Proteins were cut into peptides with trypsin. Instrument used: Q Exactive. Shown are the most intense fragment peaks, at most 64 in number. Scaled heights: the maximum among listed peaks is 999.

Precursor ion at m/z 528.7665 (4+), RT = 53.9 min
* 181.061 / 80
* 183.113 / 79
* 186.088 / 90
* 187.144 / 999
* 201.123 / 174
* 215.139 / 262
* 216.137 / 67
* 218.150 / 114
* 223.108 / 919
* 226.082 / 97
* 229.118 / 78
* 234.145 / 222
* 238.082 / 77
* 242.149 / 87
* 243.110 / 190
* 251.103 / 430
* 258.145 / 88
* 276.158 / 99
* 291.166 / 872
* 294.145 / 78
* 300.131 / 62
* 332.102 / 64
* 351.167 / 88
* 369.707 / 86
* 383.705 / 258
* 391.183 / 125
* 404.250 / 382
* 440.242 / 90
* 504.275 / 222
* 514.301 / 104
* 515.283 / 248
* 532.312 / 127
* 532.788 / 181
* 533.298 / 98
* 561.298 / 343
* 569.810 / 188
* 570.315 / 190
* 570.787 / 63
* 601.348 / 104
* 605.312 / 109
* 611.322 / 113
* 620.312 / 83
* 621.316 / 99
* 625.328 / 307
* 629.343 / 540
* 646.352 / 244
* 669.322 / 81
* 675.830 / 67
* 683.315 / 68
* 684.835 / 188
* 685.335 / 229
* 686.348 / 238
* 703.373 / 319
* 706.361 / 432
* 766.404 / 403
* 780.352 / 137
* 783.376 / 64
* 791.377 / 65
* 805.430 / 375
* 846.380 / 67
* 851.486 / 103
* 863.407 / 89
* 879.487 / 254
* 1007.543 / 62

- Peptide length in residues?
  Number of residues: 19.

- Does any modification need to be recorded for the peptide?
  Yep: carbamidomethylation on C12.

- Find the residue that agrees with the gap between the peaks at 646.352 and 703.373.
  The peaks are 57.021 apart, matching glycine (G) with residue mass 57.021.

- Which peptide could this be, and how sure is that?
  MREILHVQGGQC[Carbamidomethyl]GNQIGSK
Match probability: 0.99

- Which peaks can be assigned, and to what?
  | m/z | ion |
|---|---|
| 291.166 | y3 |
| 404.250 | y4 |
| 561.298 | b10^2+ |
| 703.373 | y7 |
| 625.328 | b11^2+ |
| 879.487 | b7 |
| 515.283 | y5-NH3 |
| 646.352 | y6 |
| 686.348 | y7-NH3 |
| 234.145 | y2 |
| 504.275 | b8^2+ |
| 243.110 | internal QGG |
| 532.788 | b9^2+ |
| 532.312 | y5 |
| 514.301 | y5-H2O |
| 851.486 | a7 |
| 863.407 | y8 |
| 258.145 | y5-NH3^2+ |
| 216.137 | y2-H2O |
| 846.380 | y8-NH3 |
| 332.102 | internal C[Carbamidomethyl]GN |
| 783.376 | y15-NH3^2+ |
| 1007.543 | b8 |
| 300.131 | internal GNQ |